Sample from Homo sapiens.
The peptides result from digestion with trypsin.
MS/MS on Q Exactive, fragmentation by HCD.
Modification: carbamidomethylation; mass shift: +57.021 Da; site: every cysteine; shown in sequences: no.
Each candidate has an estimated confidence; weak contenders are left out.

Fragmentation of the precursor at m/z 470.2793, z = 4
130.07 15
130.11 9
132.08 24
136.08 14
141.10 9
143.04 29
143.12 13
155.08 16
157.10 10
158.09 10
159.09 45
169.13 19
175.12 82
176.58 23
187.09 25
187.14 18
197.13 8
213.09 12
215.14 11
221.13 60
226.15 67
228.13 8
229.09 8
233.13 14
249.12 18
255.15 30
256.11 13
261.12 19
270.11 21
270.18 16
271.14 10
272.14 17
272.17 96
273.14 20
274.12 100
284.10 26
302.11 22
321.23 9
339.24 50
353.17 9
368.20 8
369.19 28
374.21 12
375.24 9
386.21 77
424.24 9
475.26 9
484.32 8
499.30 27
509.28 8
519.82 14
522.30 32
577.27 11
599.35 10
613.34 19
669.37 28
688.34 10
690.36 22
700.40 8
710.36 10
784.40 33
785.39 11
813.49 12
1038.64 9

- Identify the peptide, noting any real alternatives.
  PKLPKPYITINNLNPR
Posterior probability: 99%

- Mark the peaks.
    136.08 imm Y
  158.09 y1-NH3
  175.12 y1
  226.15 b2
  255.15 y2-NH3
  272.17 y2
  321.23 b3-H2O
  339.24 b3
  369.19 y3-NH3
  374.21 int. PYI
  386.21 y3
  475.26 int. PYIT
  499.30 y4
  519.82 b9++
  599.35 int. PKPYI
  613.34 y5
  700.40 int. PKPYIT
  710.36 y6-NH3
  1038.64 b9

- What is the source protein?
  Pregnancy-specific beta-1-glycoprotein 1 (PSG1, P11464), residues 237 to 252; number of other genes with the same peptide: 2.